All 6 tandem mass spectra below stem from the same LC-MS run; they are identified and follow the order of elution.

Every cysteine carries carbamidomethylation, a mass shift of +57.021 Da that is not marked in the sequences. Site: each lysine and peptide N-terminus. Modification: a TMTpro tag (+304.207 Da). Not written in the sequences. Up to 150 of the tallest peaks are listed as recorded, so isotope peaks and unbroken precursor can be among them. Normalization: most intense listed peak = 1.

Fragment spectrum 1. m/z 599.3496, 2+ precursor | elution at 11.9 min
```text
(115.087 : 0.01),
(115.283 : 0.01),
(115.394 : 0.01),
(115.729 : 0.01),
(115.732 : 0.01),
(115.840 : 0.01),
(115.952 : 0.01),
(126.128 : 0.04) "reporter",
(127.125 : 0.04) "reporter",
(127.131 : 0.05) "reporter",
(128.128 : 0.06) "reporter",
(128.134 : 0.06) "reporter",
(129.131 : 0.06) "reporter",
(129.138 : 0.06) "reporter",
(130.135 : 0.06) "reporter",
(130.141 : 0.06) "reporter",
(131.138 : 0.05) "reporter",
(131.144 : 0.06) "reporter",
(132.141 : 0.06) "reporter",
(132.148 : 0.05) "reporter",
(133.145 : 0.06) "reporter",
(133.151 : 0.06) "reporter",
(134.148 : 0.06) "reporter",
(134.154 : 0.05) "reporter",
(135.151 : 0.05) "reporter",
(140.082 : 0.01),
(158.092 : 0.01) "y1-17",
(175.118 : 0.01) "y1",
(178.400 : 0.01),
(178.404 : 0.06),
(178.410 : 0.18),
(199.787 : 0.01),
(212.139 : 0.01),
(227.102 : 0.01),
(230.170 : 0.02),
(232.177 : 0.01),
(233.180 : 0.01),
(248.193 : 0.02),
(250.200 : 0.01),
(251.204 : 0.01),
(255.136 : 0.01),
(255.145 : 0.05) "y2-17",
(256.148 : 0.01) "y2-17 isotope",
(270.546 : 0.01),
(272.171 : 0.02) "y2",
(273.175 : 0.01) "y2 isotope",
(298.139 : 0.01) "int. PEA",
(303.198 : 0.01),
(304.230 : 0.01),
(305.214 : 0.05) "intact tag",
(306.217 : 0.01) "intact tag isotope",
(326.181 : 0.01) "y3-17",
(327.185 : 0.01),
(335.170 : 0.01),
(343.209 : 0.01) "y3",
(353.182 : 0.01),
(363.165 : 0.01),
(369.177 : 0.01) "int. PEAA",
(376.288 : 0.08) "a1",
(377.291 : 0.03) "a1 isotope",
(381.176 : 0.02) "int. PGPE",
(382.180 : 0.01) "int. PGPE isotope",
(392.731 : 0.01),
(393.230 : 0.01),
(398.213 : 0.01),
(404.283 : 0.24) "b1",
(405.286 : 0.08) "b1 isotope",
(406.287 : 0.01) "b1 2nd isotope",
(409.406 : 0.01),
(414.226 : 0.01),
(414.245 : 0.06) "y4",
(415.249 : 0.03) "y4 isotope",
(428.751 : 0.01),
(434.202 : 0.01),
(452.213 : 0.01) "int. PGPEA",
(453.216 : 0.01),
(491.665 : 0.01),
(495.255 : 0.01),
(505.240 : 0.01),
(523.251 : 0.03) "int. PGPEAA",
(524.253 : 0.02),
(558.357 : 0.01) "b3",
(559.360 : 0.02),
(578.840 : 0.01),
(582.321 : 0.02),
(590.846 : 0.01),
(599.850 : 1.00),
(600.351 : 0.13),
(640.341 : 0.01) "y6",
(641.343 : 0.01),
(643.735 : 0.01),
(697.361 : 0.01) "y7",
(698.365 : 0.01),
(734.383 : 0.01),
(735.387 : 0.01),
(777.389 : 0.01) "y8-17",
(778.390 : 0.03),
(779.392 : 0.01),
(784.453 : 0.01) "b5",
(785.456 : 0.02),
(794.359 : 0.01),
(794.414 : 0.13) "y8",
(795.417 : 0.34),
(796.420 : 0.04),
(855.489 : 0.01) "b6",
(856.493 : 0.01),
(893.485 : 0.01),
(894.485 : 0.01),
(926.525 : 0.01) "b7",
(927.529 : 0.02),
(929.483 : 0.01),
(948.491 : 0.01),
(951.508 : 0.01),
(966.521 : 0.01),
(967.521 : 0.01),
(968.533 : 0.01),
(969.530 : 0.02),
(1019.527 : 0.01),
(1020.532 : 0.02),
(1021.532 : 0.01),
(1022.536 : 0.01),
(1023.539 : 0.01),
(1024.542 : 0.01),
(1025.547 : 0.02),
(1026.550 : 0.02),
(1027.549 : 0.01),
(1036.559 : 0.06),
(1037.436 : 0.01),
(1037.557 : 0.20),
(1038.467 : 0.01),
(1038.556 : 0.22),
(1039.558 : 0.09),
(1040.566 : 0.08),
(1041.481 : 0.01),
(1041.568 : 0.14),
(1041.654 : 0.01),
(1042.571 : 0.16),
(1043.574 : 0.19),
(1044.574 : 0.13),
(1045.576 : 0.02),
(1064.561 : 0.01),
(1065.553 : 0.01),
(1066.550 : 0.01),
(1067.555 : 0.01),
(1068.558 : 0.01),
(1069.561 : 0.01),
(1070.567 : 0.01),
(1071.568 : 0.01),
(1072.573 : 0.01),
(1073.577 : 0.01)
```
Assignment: VPGPEAAPR (confident, 99%)
Matched intensity: 35%

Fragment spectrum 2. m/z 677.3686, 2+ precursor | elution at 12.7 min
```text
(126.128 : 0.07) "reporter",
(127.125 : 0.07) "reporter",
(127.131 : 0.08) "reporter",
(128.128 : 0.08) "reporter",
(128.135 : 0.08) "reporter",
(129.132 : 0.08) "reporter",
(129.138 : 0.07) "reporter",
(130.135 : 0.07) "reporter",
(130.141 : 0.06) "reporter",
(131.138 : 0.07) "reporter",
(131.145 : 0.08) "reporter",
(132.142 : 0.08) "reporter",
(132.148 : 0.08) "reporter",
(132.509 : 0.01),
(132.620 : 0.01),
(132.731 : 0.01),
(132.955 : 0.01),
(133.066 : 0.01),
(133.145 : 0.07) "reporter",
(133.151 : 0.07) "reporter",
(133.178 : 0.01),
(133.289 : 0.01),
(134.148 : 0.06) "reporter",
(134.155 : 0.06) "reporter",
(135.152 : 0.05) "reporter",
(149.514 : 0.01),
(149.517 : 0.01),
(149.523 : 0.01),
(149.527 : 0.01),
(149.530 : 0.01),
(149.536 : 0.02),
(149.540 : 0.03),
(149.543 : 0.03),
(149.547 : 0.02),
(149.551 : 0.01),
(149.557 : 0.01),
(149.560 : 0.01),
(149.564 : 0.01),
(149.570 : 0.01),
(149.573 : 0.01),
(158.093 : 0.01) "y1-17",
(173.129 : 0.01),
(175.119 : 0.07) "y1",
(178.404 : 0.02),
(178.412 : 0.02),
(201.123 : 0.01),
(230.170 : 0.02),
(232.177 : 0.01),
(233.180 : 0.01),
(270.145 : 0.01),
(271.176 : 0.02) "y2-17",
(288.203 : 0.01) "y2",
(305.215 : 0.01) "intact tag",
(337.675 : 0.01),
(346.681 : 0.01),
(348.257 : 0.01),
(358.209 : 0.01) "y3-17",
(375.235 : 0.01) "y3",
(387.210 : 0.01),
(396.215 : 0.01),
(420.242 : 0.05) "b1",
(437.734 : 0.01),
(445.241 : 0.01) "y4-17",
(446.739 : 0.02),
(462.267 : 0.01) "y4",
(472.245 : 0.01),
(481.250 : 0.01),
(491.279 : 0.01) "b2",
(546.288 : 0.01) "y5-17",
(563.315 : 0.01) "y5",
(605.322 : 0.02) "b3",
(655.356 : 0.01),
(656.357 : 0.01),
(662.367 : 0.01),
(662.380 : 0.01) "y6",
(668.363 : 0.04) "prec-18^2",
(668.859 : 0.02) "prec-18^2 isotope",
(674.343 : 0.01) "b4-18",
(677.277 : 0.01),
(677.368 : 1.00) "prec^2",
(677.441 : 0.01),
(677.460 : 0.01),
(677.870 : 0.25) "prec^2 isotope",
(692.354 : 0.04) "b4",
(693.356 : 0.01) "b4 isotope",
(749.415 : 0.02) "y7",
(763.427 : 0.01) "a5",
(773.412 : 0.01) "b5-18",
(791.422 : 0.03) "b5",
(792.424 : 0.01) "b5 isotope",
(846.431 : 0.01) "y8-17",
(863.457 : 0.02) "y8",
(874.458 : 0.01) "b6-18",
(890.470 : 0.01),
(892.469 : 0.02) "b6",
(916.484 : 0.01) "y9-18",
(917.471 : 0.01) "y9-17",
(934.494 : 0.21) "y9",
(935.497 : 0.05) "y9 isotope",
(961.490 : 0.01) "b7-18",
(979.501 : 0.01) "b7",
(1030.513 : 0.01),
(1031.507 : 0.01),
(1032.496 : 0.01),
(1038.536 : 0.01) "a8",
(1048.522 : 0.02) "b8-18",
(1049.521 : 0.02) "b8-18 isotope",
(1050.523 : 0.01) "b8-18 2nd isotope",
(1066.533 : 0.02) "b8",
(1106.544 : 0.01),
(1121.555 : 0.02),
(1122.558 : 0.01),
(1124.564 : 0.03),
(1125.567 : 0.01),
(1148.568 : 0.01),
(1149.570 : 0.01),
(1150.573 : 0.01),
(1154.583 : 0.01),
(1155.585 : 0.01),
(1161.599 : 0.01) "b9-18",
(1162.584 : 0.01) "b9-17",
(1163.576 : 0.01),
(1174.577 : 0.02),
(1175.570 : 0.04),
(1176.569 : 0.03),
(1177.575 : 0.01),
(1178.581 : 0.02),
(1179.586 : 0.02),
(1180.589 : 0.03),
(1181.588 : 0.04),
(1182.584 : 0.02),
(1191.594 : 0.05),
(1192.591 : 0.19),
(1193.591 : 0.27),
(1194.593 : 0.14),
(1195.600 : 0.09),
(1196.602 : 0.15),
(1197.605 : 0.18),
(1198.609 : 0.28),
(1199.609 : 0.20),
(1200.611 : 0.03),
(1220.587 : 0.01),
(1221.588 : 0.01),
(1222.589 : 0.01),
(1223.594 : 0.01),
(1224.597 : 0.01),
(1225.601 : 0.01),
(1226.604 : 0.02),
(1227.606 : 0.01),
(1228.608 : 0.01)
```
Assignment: DANSVTSSLR (confident, 99%)
Matched intensity: 58%

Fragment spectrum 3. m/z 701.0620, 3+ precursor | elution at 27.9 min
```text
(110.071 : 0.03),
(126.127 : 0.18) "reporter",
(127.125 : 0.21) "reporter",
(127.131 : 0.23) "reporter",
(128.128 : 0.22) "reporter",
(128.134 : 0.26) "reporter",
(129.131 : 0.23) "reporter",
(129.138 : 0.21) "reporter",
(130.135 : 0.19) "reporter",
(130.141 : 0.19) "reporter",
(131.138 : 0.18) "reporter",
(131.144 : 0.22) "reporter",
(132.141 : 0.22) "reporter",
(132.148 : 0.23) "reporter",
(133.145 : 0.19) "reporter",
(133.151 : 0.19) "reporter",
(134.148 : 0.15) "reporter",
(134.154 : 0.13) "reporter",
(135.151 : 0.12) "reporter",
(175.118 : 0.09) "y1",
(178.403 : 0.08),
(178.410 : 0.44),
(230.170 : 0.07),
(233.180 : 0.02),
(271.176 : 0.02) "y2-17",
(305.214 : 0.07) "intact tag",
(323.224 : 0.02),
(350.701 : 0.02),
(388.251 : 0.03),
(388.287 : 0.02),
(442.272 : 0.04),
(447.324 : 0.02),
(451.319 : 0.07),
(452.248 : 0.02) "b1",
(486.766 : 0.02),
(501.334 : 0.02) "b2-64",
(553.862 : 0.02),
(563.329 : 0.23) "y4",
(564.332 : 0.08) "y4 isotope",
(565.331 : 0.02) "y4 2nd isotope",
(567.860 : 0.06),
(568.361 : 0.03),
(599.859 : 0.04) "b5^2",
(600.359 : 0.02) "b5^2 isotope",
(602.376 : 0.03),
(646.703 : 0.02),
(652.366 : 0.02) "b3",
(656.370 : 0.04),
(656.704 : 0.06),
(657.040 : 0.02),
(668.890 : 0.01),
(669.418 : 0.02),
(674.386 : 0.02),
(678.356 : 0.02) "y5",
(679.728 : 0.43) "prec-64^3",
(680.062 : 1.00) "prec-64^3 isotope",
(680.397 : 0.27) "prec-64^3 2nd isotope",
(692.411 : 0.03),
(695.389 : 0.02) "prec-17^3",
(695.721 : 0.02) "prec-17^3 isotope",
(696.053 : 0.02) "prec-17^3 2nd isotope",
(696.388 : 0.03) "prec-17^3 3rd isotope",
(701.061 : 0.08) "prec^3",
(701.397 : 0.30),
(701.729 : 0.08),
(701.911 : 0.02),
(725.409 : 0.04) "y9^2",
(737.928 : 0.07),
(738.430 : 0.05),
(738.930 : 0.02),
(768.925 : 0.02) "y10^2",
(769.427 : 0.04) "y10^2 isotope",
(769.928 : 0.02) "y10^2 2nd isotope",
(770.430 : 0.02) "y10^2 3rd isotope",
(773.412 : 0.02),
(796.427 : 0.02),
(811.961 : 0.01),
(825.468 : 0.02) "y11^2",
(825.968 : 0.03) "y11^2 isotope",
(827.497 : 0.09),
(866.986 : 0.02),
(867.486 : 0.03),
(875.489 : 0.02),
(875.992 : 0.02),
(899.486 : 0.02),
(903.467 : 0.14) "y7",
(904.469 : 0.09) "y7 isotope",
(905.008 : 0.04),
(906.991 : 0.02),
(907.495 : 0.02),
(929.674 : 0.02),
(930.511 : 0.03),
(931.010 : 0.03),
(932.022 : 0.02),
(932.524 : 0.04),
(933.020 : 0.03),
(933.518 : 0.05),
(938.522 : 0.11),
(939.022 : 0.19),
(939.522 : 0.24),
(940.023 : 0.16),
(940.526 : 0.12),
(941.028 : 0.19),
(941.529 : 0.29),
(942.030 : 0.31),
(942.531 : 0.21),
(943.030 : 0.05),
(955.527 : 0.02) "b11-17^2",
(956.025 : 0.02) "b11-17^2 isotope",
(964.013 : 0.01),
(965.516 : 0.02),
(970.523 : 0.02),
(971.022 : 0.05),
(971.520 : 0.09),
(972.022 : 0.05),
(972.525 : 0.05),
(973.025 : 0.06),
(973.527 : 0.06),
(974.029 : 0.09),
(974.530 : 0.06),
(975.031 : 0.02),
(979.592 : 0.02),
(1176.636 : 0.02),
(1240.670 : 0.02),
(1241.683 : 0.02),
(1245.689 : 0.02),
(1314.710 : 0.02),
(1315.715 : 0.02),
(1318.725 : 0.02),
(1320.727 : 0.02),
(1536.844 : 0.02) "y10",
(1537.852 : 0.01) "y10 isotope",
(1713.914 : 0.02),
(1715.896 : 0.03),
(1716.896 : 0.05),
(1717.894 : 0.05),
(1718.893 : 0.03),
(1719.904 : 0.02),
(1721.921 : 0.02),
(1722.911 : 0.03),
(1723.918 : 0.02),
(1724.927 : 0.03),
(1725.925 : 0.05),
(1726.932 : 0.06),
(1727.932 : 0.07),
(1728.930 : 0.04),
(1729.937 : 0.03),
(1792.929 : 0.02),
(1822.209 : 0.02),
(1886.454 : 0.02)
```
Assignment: M[+15.9949]LSNKPQDFQIR (fairly confident, 90%)
Matched intensity: 54%

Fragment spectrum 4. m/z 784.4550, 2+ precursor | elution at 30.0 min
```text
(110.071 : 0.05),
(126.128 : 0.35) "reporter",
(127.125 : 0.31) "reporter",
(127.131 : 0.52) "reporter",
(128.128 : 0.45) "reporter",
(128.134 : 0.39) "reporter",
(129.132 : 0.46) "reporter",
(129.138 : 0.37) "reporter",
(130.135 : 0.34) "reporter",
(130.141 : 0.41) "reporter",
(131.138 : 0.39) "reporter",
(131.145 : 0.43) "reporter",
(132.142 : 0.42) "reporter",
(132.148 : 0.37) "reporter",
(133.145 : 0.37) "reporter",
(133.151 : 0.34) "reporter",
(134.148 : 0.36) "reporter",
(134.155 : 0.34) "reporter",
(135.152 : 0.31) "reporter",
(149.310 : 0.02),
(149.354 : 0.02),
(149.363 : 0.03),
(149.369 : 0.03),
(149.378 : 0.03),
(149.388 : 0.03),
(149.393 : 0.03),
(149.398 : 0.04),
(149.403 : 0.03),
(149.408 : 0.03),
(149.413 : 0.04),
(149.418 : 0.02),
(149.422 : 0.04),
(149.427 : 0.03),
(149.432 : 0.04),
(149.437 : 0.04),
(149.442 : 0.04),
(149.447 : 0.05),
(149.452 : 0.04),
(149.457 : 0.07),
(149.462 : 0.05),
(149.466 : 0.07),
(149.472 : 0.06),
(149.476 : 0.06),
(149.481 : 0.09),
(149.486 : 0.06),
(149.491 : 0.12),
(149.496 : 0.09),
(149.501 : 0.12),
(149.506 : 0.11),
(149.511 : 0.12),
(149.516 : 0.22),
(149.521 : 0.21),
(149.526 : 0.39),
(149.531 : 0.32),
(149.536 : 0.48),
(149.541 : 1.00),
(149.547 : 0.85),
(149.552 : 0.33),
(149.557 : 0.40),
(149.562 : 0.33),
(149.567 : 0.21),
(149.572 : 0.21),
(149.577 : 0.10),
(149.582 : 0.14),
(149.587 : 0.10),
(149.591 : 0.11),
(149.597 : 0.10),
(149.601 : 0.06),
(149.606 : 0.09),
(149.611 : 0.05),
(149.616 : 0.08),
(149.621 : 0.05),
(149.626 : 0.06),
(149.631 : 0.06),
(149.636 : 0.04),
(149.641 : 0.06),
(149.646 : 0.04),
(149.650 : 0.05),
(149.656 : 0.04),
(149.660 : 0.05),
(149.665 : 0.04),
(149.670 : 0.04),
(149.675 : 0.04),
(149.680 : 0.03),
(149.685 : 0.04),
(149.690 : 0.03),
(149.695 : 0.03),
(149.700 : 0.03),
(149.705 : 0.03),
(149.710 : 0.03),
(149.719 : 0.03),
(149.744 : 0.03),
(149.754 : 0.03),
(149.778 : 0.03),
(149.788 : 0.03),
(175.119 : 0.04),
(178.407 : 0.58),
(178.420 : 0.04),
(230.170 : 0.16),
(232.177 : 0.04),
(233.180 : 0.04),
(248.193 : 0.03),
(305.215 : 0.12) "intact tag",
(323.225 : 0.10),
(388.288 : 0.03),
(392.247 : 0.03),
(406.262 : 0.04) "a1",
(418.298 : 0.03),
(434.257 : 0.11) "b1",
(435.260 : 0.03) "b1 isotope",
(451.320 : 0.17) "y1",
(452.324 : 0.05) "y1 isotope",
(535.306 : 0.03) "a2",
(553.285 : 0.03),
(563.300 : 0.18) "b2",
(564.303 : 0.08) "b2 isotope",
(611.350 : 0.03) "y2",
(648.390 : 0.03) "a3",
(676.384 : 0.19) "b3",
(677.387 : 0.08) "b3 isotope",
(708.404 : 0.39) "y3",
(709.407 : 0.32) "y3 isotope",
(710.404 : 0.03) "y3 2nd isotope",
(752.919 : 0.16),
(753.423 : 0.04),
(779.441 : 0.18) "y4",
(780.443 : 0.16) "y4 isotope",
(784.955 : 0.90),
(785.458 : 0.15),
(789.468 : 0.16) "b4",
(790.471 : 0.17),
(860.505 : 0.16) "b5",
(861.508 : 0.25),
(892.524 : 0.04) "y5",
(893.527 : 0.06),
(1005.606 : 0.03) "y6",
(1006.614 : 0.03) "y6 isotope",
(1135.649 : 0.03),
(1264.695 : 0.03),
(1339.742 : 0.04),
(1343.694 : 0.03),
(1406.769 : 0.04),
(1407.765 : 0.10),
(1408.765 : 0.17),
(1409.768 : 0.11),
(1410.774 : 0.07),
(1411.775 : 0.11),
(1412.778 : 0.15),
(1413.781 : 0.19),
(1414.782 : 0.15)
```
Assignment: EEIIAPCK (fairly confident, 90%)
Matched intensity: 43%

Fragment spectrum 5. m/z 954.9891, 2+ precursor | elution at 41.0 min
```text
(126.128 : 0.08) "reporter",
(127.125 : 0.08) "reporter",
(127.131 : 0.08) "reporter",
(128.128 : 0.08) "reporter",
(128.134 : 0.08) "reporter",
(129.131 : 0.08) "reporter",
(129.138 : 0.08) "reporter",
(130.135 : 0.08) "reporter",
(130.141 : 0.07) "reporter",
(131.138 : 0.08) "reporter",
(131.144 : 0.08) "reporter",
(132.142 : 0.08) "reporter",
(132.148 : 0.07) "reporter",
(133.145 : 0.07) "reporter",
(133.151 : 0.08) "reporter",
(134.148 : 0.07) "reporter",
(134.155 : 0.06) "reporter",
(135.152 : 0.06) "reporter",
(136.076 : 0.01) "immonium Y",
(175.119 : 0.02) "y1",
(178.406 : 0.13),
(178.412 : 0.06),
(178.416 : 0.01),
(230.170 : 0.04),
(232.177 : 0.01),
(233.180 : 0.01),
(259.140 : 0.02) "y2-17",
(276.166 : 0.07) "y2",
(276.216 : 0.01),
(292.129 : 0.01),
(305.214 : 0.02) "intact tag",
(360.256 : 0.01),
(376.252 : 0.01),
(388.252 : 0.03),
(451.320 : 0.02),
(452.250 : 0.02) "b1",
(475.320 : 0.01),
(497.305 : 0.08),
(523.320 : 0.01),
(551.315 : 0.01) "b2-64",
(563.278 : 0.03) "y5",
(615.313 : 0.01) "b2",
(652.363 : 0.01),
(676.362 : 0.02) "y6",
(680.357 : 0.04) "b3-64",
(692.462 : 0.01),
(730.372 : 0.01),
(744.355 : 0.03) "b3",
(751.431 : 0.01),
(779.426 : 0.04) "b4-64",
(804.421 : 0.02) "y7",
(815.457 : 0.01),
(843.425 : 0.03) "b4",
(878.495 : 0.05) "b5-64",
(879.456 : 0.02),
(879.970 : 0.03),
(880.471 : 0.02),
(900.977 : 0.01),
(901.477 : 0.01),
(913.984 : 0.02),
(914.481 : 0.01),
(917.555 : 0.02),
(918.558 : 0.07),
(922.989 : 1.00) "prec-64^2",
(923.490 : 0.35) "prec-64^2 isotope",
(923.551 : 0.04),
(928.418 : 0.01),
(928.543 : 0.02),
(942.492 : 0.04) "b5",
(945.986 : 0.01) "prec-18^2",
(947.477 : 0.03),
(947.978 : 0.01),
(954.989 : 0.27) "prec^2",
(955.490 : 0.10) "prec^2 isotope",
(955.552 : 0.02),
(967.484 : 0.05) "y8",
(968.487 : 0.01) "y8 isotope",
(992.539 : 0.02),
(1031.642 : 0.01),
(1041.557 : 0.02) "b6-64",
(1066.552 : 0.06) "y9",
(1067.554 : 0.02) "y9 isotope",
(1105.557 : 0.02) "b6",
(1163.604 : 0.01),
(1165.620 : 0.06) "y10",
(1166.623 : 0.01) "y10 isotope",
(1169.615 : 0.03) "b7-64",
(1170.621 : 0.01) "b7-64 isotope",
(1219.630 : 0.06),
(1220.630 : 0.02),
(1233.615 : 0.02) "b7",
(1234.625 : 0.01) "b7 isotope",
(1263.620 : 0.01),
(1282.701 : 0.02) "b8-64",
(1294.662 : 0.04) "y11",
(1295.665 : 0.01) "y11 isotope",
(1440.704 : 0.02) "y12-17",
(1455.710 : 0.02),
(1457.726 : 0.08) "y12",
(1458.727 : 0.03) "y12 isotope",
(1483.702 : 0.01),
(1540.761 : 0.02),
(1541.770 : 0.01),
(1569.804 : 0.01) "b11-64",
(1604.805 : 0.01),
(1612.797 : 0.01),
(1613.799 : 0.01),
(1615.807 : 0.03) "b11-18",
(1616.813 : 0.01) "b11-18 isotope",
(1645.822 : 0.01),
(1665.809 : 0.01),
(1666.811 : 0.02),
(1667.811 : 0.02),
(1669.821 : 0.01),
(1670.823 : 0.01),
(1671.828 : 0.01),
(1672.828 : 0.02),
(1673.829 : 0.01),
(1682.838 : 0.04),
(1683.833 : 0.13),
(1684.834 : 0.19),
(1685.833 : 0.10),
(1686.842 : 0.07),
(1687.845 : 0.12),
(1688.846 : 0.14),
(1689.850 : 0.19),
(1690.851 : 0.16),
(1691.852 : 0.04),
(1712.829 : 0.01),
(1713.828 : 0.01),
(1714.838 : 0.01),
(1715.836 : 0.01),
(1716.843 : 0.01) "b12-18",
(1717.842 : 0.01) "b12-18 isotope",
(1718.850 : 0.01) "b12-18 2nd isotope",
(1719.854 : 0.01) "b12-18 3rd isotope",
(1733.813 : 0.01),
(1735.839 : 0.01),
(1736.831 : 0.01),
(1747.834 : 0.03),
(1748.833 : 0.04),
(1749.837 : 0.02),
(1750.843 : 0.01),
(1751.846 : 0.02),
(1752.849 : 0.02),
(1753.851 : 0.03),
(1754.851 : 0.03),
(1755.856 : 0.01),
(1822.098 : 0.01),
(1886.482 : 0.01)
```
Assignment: M[+15.9949]YEVVYQIGTETR (confident, 99%)
Matched intensity: 61%
Probably co-isolated: AVM[+15.9949]EQIPEIQK, charge 2, m/z 955.55; its peaks: y1 451.320, b2 475.320, y3 692.462, b5 879.456, y5 918.558, b6 992.539, y6 1031.642

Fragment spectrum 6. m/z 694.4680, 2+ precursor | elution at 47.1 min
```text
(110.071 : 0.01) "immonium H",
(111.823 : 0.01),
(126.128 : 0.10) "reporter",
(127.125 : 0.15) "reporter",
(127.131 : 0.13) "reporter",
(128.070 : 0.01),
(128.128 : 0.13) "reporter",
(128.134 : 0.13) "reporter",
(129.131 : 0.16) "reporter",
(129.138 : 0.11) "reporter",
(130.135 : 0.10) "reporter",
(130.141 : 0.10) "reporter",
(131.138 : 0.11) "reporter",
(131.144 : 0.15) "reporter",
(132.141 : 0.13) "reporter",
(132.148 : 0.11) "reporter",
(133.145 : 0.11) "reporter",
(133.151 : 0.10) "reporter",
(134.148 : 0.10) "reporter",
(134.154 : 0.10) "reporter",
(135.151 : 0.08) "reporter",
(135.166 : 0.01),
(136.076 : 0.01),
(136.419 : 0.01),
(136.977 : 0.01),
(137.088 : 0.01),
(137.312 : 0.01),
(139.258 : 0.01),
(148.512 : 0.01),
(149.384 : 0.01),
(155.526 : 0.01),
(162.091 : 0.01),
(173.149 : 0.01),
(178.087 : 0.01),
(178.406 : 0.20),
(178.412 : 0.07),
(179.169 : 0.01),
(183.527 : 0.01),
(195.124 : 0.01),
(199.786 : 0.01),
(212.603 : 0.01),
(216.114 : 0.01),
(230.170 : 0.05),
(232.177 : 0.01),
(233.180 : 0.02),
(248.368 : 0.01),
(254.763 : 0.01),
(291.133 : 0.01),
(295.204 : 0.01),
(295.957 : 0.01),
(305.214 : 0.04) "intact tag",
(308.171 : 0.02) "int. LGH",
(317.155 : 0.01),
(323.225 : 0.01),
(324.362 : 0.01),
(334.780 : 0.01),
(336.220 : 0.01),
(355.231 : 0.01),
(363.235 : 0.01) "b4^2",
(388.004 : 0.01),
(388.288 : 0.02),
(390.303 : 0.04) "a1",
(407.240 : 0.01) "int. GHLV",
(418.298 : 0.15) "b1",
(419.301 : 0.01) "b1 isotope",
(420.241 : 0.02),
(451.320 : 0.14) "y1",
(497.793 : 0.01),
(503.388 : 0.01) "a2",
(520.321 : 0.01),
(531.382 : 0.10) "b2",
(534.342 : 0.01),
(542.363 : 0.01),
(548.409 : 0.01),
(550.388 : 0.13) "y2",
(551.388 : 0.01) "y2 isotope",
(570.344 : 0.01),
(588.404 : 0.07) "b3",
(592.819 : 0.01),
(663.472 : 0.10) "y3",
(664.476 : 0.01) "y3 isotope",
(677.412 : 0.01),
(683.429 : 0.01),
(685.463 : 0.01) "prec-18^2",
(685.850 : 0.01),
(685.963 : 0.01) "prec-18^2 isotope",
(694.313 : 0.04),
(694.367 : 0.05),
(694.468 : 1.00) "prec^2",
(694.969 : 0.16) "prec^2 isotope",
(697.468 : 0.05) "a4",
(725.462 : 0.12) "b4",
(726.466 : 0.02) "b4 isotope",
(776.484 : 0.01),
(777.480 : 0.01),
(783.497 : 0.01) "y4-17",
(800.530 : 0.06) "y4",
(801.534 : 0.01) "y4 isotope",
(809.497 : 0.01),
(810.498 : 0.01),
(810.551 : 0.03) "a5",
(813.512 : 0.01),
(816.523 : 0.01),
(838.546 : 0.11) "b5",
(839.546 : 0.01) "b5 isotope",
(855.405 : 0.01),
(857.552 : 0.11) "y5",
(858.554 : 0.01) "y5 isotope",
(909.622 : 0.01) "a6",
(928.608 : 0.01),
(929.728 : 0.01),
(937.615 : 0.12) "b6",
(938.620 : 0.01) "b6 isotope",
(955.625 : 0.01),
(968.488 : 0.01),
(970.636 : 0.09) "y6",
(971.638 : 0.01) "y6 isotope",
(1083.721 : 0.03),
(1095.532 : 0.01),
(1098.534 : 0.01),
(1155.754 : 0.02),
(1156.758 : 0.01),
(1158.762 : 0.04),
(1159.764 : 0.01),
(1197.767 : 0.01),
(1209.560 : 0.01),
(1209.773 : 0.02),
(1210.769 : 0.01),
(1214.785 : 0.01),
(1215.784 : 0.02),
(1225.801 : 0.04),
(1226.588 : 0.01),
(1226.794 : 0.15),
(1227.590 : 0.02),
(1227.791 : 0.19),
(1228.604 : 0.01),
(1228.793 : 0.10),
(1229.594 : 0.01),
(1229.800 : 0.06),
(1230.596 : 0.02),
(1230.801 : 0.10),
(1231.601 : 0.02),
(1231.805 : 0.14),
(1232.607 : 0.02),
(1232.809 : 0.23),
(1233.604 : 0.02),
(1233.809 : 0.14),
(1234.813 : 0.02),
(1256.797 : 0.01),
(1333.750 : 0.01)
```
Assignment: LLGHLVK (confident, 99%)
Matched intensity: 68%

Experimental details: Species: Homo sapiens. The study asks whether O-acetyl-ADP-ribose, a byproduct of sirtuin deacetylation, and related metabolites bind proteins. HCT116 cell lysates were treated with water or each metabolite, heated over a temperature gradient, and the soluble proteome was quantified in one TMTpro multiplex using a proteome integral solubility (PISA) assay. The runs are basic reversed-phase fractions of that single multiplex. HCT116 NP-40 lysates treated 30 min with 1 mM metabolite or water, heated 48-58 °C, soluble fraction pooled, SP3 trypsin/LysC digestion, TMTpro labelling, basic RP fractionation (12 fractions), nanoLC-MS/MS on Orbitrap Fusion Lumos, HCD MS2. Experimental condition: strain: HCT116; material: cell lysate; extract: soluble fraction after 48-58 °C heat gradient; multiplexed treatments: water control, O-acetyl-ADP-ribose, ADP-ribose, nicotinamide, NAD, AMP (1 mM each). Protease for the digest: trypsin. Acquired on Orbitrap Fusion Lumos with HCD.